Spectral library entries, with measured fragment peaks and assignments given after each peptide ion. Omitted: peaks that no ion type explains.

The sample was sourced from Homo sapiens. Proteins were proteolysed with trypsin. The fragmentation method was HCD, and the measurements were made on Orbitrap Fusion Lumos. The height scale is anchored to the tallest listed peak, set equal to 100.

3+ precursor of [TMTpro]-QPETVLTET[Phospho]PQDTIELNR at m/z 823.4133
1085.556 Th, 100 (y9)
433.273 Th, 86 (b1)
859.483 Th, 73 (b5)
760.415 Th, 60 (b4)
1168.593 Th, 51 (y10-98)
860.445 Th, 44 (y7)
972.567 Th, 43 (b6)
742.405 Th, 41 (b4-18)
1398.683 Th, 38 (y12-98)
543.282 Th, 35 (y9^2)
745.419 Th, 34 (y6)
584.800 Th, 33 (y10-98^2)
1297.636 Th, 32 (y11-98)
531.287 Th, 27 (y4)
988.504 Th, 26 (y8)
659.368 Th, 25 (b3)
1285.694 Th, 23 (b9-98)
402.245 Th, 20 (y3)
310.139 Th, 15 (int(PET-18))
289.161 Th, 15 (y2)
841.472 Th, 14 (b5-18)
644.371 Th, 14 (y5)
1073.614 Th, 13 (b7)
1511.767 Th, 13 (y13-98)
534.769 Th, 10 (y9-17^2)
175.118 Th, 10 (y1)
971.477 Th, 9 (y8-17)
226.118 Th, 9 (int(PQ))
831.489 Th, 9 (a5)
1055.604 Th, 8 (b7-18)
341.145 Th, 8 (int(PQD))
1496.660 Th, 7 (y12)
1202.657 Th, 7 (b8)
328.150 Th, 6 (int(PET))
215.138 Th, 6 (int(LT))
1067.546 Th, 6 (y9-18)
1068.535 Th, 5 (y9-17)
427.218 Th, 5 (int(PETV))
405.278 Th, 5 (a1)
756.388 Th, 5 (y13-98^2)
227.102 Th, 5 (int(PE))
ID confidence: 99%